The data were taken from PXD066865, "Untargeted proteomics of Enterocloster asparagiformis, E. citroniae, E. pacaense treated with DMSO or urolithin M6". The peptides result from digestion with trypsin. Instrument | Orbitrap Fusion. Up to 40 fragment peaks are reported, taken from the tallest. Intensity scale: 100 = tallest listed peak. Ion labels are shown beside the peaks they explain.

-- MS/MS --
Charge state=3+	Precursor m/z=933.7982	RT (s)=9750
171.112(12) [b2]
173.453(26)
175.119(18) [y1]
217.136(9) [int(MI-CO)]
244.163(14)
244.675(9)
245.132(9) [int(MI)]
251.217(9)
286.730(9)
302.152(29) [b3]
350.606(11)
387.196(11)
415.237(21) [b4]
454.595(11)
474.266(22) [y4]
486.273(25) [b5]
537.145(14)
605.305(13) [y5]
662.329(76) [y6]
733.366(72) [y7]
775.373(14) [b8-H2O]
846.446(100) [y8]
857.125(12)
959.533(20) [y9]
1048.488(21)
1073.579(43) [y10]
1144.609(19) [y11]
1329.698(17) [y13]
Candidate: AVMIAYGSIYGNTENAANILAGMLADR, probability 0.99
Mods: none; Molecular formula: C121H195N33O39S2; Error: -0.1 ppm; Explained intensity: 78%; Precursor neutral mass: 2798.373 Da; Residues the ladder does not order: A1-V2, Y6-E14, N15-A16, L24-D26